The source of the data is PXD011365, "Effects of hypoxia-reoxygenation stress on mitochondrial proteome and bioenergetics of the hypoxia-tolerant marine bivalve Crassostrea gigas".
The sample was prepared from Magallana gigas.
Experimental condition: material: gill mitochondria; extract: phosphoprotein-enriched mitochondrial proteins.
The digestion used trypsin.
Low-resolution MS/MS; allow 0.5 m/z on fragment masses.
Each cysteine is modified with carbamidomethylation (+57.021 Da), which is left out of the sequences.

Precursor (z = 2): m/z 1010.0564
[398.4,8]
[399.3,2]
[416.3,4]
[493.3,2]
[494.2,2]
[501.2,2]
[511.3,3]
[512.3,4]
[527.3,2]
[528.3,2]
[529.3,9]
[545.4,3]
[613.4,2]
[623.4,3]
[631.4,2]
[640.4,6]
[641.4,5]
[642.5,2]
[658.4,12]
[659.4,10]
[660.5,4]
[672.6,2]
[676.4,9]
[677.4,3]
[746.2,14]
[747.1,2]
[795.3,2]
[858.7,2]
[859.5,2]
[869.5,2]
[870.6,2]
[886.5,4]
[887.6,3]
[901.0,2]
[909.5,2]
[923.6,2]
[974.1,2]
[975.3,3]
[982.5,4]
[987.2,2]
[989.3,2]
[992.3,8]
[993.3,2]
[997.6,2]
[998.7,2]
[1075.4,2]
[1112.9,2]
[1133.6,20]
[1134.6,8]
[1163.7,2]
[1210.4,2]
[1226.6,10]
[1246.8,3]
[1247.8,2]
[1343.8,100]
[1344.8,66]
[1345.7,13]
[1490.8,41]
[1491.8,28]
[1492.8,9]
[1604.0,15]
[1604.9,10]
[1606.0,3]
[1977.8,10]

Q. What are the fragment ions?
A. 923.6 is y8, 1133.6 is y10, 1246.8 is y11, 1343.8 is y12, 672.6 is y12++, 1490.8 is y13, 746.2 is y13++, 1604.0 is y14, 416.3 is b4, 529.3 is b5, 676.4 is b6, 886.5 is b8, 398.4 is b4-H2O, 511.3 is b5-H2O, 512.3 is b5-NH3, 658.4 is b6-H2O, 869.5 is b8-NH3, 501.2 is a5, 858.7 is a8, 677.4 is b6 isotope, 1134.6 is y10 isotope, 1247.8 is y11 isotope, 1344.8 is y12 isotope, 1491.8 is y13 isotope, 1604.9 is y14 isotope

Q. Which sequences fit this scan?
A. NSTIIFPLPINMLSSIMK [99%]

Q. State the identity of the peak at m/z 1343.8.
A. For m/z 1343.8, the assignment is y12: the last 12 residues (PLPINMLSSIMK), charge 1+.

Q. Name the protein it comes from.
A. Mechanosensory protein 2 (CGI_10014244, K1QR58), residues 264 to 281; number of other genes with the same peptide: 7.

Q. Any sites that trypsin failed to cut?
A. No site was missed.

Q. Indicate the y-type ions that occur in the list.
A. y8, y10, y11, y12, y13 and y14.